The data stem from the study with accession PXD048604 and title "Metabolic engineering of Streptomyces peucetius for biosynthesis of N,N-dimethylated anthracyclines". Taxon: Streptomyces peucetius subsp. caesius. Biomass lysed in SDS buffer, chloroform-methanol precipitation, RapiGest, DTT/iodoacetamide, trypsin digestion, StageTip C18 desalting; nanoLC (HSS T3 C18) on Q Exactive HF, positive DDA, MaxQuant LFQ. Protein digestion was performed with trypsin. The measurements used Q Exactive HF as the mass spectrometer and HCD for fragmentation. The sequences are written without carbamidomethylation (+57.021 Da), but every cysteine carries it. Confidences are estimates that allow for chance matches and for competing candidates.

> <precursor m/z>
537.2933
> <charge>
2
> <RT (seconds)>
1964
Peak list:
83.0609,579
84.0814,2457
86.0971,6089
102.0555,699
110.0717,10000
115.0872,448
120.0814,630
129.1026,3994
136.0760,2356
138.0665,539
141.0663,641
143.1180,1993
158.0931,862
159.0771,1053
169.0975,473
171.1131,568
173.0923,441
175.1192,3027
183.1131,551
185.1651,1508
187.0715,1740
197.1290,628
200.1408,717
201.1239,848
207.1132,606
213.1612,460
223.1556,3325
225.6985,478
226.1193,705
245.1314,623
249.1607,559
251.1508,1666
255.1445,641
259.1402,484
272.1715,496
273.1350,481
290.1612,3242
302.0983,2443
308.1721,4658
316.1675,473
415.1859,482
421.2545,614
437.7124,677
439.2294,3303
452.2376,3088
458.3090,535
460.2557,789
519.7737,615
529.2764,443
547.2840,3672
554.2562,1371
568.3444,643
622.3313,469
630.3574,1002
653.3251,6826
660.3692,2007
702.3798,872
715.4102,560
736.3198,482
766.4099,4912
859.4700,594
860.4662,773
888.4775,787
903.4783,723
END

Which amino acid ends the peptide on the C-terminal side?
That is arginine (R).

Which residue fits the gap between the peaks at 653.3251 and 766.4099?
The gap is 113.0848, which matches leucine or isoleucine (L/I), residue mass 113.0841.

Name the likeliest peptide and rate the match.
GIHIVDYTR
Certainty: firm

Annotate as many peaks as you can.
[(175.1192, "y1"), (439.2294, "y3"), (554.2562, "y4"), (653.3251, "y5"), (766.4099, "y6"), (452.2376, "y7 2+"), (171.1131, "b2"), (308.1721, "b3"), (421.2545, "b4"), (158.0931, "y1-NH3"), (259.1402, "y2-NH3"), (290.1612, "b3-H2O"), (143.1180, "a2"), (185.1651, "internal IV-CO"), (213.1612, "internal IV"), (223.1556, "internal IH-CO"), (251.1508, "internal IH"), (86.0971, "immonium L/I"), (110.0717, "immonium H"), (136.0760, "immonium Y")]

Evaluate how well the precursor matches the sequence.
The calculated m/z is 537.2905, so the error is +5.1 ppm.

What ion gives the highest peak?
You are looking at immonium H at m/z 110.0717, which corresponds to the immonium ion of histidine.